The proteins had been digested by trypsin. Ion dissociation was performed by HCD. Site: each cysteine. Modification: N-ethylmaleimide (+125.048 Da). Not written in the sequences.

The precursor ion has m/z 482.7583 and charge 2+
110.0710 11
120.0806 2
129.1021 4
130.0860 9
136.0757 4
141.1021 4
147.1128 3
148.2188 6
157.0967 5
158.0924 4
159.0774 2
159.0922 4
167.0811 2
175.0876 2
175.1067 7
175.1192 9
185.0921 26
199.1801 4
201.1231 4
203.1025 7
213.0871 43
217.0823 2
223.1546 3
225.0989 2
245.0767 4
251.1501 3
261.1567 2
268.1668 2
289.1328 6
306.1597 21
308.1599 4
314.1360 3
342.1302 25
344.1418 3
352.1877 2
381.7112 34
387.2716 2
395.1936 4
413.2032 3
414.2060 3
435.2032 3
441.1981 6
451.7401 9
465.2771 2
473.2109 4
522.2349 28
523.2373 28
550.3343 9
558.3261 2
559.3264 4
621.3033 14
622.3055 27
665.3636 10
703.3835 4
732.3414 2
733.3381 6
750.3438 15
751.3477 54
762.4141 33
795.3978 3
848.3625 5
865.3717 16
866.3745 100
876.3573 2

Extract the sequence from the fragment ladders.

Precursor (2+) at m/z 482.7583: neutral mass 963.502 Da.

The y ions, taken from the C-terminus, build up from water plus a proton (19.018):
y1 175.1192: +156.1014 = R
y3 387.2716: +212.1524 = a gap that fits L/I + V (order open)
y4 550.3343: +163.0627 = Y
y5 665.3636: +115.0293 = D
y6 762.4141: +97.0505 = P
From the last y ion to the intact peptide (MH+): 202.10 = a gap that fits A + M, or T + T (order open)

Together the steps give [gap 202.10]PDY[gap 212.1524]R, with each open stretch written as its mass.

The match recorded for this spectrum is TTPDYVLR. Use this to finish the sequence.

The gap of 202.10 is TT, calculated 202.095.
The gap of 212.1524 is VL, calculated 212.152.
Total: 963.503 Da calculated, 963.502 Da from the precursor.

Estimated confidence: 98%
Peaks accounted for:
136.0757: imm(Y)
158.0924: y1-NH3
175.1067: a2
175.1192: y1
185.0921: b2-H2O
203.1025: b2
314.1360: int(TPD)
381.7112: y6^2
387.2716: y3
550.3343: y4
665.3636: y5
762.4141: y6